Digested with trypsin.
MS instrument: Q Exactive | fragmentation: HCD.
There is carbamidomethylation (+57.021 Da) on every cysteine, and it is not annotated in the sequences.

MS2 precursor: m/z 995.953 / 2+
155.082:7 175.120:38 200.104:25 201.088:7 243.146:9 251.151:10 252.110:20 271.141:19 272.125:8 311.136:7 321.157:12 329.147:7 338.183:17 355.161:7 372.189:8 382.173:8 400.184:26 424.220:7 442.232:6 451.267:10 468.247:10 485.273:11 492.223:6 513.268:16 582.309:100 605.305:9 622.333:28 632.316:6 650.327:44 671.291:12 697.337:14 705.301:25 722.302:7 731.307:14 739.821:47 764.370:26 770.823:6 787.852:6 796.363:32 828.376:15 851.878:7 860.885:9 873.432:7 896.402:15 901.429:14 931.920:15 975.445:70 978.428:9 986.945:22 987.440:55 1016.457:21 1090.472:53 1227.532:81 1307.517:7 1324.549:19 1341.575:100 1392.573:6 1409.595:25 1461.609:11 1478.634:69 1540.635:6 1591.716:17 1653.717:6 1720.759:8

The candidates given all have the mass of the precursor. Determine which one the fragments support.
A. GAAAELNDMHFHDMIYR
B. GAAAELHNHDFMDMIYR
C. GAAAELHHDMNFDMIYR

It's B: GAAAELHNHDFMDMIYR.

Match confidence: 0.99
Explained peaks: [(175.120, "y1"), (200.104, "b3"), (201.088, "internal-AE"), (243.146, "a4"), (251.151, "internal-LH"), (252.110, "internal-HN"), (271.141, "b4"), (272.125, "internal-AAE"), (321.157, "y2-NH3"), (338.183, "y2"), (372.189, "a5"), (382.173, "b5-H2O"), (400.184, "b5"), (451.267, "y3"), (485.273, "a6"), (513.268, "b6"), (582.309, "y4"), (622.333, "a7"), (632.316, "b7-H2O"), (650.327, "b7"), (671.291, "y10 2+"), (697.337, "y5"), (705.301, "b13 2+"), (731.307, "y11-NH3 2+"), (739.821, "y11 2+"), (764.370, "b8"), (770.823, "b14 2+"), (787.852, "y12-NH3 2+"), (796.363, "y12 2+"), (828.376, "y6"), (851.878, "y13-H2O 2+"), (860.885, "y13 2+"), (873.432, "a9"), (896.402, "y14 2+"), (901.429, "b9"), (931.920, "y15 2+"), (975.445, "y7"), (986.945, "prec-H2O 2+"), (987.440, "prec-NH3 2+"), (1016.457, "b10"), (1090.472, "y8"), (1227.532, "y9"), (1324.549, "y10-NH3"), (1341.575, "y10"), (1392.573, "b13-NH3"), (1409.595, "b13"), (1461.609, "y11-NH3"), (1478.634, "y11"), (1540.635, "b14"), (1591.716, "y12"), (1653.717, "b15"), (1720.759, "y13")]